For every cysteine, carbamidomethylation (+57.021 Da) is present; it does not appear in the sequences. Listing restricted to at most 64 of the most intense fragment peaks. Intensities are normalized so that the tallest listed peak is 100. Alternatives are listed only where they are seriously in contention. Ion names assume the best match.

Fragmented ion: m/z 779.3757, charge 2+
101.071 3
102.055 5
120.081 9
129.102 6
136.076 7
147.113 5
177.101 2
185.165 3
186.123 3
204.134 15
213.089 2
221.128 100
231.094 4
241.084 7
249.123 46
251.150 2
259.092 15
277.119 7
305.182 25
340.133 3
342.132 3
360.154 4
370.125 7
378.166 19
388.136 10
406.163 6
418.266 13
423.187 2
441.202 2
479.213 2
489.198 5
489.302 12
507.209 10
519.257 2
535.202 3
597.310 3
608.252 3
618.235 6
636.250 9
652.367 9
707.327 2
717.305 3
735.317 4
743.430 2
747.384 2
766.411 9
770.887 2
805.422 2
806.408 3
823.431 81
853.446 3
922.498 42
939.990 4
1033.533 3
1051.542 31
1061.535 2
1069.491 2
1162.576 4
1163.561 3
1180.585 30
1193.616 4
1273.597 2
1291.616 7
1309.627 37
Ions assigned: a(2) 221.128; y(8) 823.431; b(2) 249.123; y(9) 922.498; y(12) 1309.627; y(10) 1051.542; y(11) 1180.585; y(3) 305.182; b(3) 378.166; y(2) 204.134; internal EE 259.092; y(4) 418.266; y(5) 489.302; b(4) 507.209; internal EEE 388.136; b(5) 636.250; Imm-F 120.081; y(6) 652.367; y(7) 766.411; Imm-Y 136.076; internal EEE-H2O 370.125; internal FE 277.119; y(12)-H2O 1291.616; internal EE-H2O 241.084; y(1)-H2O 129.102; internal FEE 406.163; b(5)-H2O 618.235; Imm-E 102.055; y(1) 147.113; b(4)-H2O 489.198; y(11)-H2O 1162.576; b(3)-H2O 360.154; b(6) 735.317; y(10)-H2O 1033.533; internal FEEE 535.202; y(8)-NH3 806.408; b(6)-H2O 717.305; a(5) 608.252; y(11)-NH3 1163.561; y(2)-H2O 186.123; y(8)-H2O 805.422; a(4) 479.213; a(6) 707.327
Top hit: TFEEEVGNYALTGK (99%)
Theoretical neutral mass: 1556.7359 Da | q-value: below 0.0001 | Precursor neutral mass: 1556.737 Da

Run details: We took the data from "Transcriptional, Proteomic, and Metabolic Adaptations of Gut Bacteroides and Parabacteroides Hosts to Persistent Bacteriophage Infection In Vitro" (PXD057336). Digested with trypsin. Instrument and fragmentation method: Orbitrap Exploris 480, HCD.